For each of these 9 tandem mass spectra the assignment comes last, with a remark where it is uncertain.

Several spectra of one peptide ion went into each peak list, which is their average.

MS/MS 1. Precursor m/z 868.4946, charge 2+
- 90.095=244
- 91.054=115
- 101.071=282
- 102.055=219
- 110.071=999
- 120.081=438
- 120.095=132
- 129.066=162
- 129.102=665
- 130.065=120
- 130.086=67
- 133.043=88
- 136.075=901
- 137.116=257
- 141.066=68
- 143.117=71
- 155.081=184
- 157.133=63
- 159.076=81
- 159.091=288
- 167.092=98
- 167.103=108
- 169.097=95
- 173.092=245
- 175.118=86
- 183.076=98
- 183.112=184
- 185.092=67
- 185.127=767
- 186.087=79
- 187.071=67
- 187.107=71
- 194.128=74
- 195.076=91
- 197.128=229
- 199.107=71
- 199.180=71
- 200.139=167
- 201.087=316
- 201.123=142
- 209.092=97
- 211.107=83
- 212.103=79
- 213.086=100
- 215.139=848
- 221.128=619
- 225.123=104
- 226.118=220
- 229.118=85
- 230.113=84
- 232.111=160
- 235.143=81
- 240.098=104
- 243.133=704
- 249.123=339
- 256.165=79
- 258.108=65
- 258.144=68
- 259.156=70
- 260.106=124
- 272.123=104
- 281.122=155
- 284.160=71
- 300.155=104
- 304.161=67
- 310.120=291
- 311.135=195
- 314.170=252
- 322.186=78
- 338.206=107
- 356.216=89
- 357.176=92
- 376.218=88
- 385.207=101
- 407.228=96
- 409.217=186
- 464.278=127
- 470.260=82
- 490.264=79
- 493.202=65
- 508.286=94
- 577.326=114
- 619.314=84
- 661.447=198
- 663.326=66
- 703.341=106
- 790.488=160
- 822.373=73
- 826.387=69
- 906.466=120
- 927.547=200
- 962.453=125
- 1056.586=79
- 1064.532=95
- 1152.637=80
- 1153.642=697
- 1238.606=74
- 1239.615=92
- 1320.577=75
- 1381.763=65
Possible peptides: {"EILNLPEHELNK(+8)LR(+10)": "99%"}
Elemental formula: C64[13C]12H128N16[15N]6O23
Intensity explained: 32%
Cleavages seen: 9 of 13
Species: Escherichia coli
Assigned peaks: 102.055: a1, 110.071: Imm-H, 185.127: y1, 215.139: a2, 225.123: b2-H2O, 243.133: b2, 338.206: b3-H2O, 356.216: b3, 357.176: internal-ELN, 464.278: y7++, 470.260: b4, 493.202: internal-PEHE, 577.326: y9++, 661.447: y5, 790.488: y6, 927.547: y7, 1056.586: y8, 1153.642: y9

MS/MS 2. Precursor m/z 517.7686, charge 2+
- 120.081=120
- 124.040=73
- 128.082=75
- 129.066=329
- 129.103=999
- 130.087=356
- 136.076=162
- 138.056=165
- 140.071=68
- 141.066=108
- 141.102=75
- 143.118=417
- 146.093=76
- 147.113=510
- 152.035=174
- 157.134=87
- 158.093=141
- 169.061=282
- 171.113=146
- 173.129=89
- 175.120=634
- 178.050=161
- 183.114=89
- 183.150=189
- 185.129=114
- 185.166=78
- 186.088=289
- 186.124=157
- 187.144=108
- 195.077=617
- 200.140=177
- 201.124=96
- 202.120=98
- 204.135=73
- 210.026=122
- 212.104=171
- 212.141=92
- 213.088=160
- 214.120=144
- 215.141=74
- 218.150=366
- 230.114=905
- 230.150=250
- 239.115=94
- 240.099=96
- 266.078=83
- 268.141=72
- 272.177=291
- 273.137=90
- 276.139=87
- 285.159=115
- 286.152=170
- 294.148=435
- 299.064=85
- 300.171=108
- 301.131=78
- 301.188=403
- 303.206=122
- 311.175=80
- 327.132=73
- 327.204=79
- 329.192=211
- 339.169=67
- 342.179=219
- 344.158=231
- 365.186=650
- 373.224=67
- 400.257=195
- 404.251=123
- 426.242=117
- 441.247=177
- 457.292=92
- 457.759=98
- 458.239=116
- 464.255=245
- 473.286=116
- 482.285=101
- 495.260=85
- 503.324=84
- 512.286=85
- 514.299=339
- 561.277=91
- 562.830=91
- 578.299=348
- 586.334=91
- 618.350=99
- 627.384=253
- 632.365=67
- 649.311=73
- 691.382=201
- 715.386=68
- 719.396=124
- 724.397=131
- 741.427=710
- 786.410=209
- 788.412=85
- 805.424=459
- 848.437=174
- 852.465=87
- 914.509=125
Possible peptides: {"TQNLNVAM(ox)K": "99%"}
Elemental formula: C42H75N13O15S
Intensity explained: 46%
Cleavages seen: 7 of 8
Species: Escherichia coli
Assigned peaks: 129.103: y1-H2O, 130.087: y1-NH3, 147.113: y1, 202.120: a2, 212.104: b2-H2O, 213.088: b2-NH3, 230.114: b2, 230.150: y2-CH4SO, 276.139: y2-H2O, 285.159: internal-NVA, 294.148: y2, 301.188: y3-CH4SO, 327.132: b3-NH3, 327.204: internal-LNV, 342.179: internal-NLN, 344.158: b3, 365.186: y3, 400.257: y4-CH4SO, 441.247: internal-NLNV, 464.255: y4, 514.299: y5-CH4SO, 561.277: y5-NH3, 578.299: y5, 627.384: y6-CH4SO, 691.382: y6, 741.427: y7-CH4SO, 805.424: y7

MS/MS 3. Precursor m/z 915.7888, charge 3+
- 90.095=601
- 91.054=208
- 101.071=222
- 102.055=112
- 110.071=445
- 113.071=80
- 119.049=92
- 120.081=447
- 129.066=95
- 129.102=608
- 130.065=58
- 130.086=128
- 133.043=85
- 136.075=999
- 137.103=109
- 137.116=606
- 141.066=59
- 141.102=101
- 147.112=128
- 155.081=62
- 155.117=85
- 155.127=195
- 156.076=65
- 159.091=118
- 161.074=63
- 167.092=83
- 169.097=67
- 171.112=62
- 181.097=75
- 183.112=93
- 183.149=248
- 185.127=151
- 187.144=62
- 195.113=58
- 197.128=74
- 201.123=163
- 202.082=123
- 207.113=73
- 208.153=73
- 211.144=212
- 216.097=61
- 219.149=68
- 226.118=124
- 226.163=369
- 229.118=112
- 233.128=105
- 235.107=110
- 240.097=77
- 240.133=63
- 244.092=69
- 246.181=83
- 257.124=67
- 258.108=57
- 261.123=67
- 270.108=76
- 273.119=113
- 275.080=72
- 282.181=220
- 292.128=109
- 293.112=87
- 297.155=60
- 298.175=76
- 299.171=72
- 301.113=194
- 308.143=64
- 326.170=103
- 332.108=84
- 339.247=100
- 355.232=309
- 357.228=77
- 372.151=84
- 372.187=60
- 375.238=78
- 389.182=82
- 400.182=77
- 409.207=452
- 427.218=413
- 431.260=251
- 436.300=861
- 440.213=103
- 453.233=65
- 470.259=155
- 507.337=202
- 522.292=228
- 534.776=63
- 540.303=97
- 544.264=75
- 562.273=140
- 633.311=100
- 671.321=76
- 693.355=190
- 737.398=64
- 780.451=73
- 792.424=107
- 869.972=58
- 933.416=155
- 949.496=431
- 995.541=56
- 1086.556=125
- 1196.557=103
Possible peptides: {"KFVQAYQSDEVYEAANK(-nh3)VFNGGAVK": "90%"}
Elemental formula: C125H185N31O39
Intensity explained: 21%
Cleavages seen: 6 of 24
Species: Escherichia coli
Assigned peaks: 101.071: Imm-Q, 102.055: Imm-E, 120.081: Imm-F, 129.102: y1-H2O, 130.086: y1-NH3, 136.075: Imm-Y, 147.112: y1, 246.181: y2, 357.228: b3-H2O, 375.238: b3, 431.260: y5, 737.398: b6, 1196.557: b10

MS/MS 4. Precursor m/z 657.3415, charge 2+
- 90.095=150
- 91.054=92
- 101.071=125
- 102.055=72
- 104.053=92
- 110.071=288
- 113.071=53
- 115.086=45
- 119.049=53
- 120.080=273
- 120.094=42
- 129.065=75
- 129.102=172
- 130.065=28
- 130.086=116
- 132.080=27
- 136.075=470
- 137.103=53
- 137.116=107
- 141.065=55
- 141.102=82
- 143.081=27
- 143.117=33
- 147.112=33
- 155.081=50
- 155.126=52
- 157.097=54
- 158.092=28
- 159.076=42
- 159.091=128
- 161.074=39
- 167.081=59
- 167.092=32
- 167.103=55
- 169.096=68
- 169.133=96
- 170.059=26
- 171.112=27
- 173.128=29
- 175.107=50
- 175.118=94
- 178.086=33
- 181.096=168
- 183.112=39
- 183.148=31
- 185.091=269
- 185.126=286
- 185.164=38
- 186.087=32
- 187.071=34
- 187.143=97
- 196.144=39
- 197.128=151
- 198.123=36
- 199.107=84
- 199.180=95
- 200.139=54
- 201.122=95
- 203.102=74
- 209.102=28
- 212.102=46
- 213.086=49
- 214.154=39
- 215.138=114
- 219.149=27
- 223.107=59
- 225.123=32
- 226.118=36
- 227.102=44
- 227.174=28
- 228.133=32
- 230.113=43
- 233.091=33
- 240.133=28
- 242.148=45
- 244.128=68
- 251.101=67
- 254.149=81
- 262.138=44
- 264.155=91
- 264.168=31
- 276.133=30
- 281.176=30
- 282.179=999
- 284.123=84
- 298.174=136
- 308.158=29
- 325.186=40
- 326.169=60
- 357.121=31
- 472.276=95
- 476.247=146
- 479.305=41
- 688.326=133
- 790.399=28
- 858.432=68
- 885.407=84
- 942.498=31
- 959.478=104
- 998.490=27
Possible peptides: {"TTLLGTLC(cam)GDPR(+10)": "90%"}
Elemental formula: C48[13C]6H94N12[15N]4O19S
Intensity explained: 23%
Cleavages seen: 5 of 11
Species: Escherichia coli
Assigned peaks: 175.107: a2, 185.091: b2-H2O, 185.126: y1, 203.102: b2, 264.168: y2-H2O, 282.179: y2, 298.174: b3-H2O, 885.407: y8, 998.490: y9

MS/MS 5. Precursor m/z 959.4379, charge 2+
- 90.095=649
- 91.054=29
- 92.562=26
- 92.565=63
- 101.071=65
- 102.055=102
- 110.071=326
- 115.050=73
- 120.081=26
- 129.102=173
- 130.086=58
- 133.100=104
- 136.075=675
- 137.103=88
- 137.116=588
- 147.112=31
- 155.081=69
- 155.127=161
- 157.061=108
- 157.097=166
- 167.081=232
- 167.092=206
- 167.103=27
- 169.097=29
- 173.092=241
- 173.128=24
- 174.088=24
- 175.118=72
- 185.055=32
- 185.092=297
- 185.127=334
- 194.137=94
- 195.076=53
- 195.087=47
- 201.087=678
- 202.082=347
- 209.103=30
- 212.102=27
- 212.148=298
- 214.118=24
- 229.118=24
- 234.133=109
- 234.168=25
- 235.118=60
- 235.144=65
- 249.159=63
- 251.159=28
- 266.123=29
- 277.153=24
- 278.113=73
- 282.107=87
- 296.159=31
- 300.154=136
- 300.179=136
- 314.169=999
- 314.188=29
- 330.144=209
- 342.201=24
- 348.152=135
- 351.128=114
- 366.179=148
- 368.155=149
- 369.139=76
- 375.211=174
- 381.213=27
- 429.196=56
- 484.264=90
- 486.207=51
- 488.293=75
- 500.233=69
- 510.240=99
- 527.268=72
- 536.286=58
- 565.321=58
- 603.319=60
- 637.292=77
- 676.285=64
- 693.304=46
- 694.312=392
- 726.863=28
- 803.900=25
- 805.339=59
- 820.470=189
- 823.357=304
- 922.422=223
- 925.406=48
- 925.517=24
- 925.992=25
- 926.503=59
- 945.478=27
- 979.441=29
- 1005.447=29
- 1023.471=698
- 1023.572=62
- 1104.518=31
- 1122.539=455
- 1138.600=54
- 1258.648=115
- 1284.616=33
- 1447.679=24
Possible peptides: {"SNPS(carb)YK(carb)VTVEGHADER(carb)": "60%"}
Assigned peaks: 102.055: Imm-E, 110.071: Imm-H, 136.075: Imm-Y, 174.088: a2, 185.055: b2-NH3, 202.082: b2, 282.107: b3-NH3, 330.144: y2-NH3, 693.304: b12++, 945.478: b8-H2O

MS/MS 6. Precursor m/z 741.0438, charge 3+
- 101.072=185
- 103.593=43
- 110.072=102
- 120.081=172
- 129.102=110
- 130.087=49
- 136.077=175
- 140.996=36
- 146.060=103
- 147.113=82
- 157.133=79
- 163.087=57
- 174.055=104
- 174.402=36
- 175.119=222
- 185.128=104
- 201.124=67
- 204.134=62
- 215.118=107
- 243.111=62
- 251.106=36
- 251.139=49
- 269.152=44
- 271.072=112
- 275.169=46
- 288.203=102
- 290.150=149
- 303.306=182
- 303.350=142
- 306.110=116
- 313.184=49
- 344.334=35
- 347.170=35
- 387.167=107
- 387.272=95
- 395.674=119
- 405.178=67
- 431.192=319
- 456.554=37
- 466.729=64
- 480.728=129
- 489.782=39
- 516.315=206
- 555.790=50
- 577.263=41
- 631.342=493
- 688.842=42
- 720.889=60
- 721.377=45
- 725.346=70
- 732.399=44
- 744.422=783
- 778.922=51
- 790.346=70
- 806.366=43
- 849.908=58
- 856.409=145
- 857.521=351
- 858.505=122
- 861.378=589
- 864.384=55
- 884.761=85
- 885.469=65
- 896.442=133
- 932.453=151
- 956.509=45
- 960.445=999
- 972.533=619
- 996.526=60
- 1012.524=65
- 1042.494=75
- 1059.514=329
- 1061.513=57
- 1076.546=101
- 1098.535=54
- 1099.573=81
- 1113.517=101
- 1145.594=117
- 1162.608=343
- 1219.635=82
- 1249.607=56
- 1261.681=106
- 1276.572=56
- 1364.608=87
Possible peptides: {"M(ox)VEREEAVVW(kyn)DILDEVIR": "99%"}
Elemental formula: C96H157N25O33S
Intensity explained: 57%
Cleavages seen: 12 of 17
Species: Escherichia coli
Assigned peaks: 175.119: y1, 288.203: y2, 290.150: internal-VW(kyn), 306.110: internal-W(kyn)D, 387.272: y3, 395.674: b6++, 405.178: internal-VW(kyn)D, 431.192: b7++, 480.728: b8++, 516.315: y4, 631.342: y5, 744.422: y6, 790.346: b6, 861.378: b7, 896.442: b8-CH4SO, 932.453: a8, 960.445: b8, 972.533: y8, 1042.494: b9-NH3, 1059.514: b9, 1145.594: y9-NH3, 1162.608: y9, 1261.681: y10, 1364.608: b11

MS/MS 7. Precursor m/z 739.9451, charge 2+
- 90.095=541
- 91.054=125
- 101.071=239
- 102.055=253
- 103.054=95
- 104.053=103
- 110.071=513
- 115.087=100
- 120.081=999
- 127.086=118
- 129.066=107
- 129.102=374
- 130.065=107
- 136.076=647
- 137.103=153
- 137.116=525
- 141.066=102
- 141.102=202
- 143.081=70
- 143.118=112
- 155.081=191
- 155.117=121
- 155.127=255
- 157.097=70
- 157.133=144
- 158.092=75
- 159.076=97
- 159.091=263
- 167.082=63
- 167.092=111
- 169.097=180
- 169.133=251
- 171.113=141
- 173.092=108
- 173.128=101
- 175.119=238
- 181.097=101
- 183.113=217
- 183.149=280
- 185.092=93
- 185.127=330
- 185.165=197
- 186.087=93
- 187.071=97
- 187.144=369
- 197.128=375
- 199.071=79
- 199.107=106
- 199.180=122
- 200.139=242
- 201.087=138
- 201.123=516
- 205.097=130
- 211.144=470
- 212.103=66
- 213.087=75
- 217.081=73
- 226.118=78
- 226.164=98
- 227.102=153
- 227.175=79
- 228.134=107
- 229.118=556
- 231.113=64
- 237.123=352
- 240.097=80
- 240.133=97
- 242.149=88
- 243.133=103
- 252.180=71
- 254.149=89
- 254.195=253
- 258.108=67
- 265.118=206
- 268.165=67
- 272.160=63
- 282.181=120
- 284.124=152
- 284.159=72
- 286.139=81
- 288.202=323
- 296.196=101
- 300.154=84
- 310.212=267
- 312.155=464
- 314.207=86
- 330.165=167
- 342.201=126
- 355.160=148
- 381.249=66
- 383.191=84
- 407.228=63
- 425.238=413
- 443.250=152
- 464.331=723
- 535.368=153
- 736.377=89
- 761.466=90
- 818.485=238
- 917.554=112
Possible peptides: none found

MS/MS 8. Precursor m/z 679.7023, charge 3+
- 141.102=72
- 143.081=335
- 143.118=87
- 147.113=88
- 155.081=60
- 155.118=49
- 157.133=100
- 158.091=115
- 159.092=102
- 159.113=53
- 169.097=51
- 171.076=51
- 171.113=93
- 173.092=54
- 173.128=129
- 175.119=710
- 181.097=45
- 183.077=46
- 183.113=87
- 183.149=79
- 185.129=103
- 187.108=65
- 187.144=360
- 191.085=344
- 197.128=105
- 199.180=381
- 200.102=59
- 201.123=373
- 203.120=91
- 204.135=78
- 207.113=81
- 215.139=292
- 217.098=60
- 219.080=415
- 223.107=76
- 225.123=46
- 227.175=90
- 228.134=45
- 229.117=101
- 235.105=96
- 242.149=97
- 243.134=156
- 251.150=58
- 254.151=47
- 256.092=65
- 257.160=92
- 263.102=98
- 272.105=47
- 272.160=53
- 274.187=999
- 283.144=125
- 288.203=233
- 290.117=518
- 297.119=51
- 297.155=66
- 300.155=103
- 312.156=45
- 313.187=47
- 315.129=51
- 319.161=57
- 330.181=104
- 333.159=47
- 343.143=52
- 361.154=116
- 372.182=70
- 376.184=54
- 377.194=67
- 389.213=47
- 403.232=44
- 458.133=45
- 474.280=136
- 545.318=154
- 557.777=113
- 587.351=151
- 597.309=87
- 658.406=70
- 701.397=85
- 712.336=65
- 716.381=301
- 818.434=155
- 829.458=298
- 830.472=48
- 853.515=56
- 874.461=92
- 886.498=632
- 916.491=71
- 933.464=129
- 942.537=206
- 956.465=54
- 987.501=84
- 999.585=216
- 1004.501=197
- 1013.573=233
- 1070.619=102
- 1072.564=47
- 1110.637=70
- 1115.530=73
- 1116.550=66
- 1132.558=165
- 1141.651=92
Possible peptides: {"TGRAHRLIQADC(cam)LAWLR": "99%"}
Elemental formula: C88H145N31O23S
Intensity explained: 18%
Cleavages seen: 10 of 16
Species: Escherichia coli
Assigned peaks: 158.091: b3++, 159.092: Imm-W, 175.119: y1, 288.203: y2, 474.280: y3, 545.318: y4, 557.777: y9-H2O++, 658.406: y5, 818.434: y6, 933.464: y7, 1004.501: y8, 1115.530: y9-NH3, 1116.550: y9-NH3 13C, 1132.558: y9

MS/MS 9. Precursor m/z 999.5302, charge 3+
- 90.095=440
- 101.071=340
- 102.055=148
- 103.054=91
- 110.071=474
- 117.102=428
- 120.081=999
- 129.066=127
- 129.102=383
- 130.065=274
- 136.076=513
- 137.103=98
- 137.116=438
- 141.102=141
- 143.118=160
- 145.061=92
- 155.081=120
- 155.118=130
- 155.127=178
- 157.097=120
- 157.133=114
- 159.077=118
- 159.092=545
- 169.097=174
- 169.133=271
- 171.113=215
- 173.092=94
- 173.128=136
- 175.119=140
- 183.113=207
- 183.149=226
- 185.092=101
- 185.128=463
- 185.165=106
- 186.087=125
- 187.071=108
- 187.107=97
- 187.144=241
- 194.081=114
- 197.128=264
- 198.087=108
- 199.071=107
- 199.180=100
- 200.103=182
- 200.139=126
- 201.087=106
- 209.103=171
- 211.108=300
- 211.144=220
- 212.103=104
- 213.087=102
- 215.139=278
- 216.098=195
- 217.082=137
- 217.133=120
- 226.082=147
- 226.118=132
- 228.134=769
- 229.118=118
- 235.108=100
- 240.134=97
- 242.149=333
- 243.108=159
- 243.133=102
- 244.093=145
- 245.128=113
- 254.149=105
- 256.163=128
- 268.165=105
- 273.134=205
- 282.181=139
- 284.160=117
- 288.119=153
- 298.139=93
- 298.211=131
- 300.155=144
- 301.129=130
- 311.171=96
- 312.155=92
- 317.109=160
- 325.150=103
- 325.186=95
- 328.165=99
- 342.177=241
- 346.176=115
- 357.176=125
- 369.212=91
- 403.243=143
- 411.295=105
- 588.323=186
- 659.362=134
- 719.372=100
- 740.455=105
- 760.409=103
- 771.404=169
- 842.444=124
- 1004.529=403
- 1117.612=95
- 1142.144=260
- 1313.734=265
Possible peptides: {"VQNWTDALFSLTVHAPVLPFTAGQFTK(+8)": "90%"}
Elemental formula: C135[13C]6H210N32[15N]2O38
Intensity explained: 29%
Cleavages seen: 10 of 26
Species: Escherichia coli
Assigned peaks: 101.071: Imm-Q, 110.071: Imm-H, 137.116: y1-H2O, 155.127: y1, 159.092: Imm-W, 200.139: a2, 211.108: b2-NH3, 228.134: b2, 268.165: internal-APV, 288.119: internal-TDA, 300.155: internal-DAL, 325.150: b3-NH3, 328.165: internal-PFT-H2O, 342.177: b3, 346.176: internal-PFT, 403.243: y3, 588.323: y5, 659.362: y6, 760.409: y7, 1004.529: y9, 1117.612: y10, 1313.734: y12

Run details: The sample originates from Escherichia coli. Fragmentation = HCD.